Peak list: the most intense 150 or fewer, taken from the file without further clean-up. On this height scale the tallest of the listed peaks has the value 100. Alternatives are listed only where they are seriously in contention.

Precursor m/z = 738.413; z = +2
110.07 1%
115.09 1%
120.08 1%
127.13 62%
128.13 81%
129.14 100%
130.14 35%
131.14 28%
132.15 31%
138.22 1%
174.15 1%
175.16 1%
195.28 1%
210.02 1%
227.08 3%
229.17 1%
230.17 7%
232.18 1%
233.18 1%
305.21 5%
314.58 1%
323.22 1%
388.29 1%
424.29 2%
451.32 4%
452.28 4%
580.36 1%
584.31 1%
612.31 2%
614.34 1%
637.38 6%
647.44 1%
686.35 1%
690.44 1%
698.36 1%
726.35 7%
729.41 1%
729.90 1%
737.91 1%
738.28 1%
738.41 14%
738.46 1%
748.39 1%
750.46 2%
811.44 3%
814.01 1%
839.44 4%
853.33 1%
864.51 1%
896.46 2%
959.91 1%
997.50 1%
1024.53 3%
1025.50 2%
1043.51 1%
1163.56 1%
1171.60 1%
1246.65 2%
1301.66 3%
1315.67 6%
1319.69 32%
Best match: [TMTpro]-FC[Carbamidomethyl]NIGEK[TMTpro]
Confidence: 0.99
Molecular formula: C53[13C]14H108N12[15N]4O18S | Monoisotopic mass: 1474.8099 Da | Share of listed intensity explained: 86% | Cleavages seen: 6 of 6 | Termini: one end was not made by the enzyme | Order not shown by the fragments: none
Ion assignments: 451.32 y1, 580.36 y2, 637.38 y3, 750.46 y4, 864.51 y5, 1024.53 y6, 452.28 b1, 612.31 b2, 726.35 b3, 839.44 b4, 896.46 b5, 1025.50 b6, 424.29 a1, 584.31 a2, 698.36 a3, 811.44 a4, 997.50 a6, 729.41 parent-H2O++, 729.90 parent-NH3++, 738.41 parent++, 120.08 immonium F, 305.21 intact tag, 127.13 reporter ion, 128.13 reporter ion, 129.14 reporter ion, 130.14 reporter ion, 131.14 reporter ion, 132.15 reporter ion

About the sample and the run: Protease used: trypsin. The instrument used was Orbitrap Exploris 480. The software merged each recognised isotope cluster into one peak at charge 1.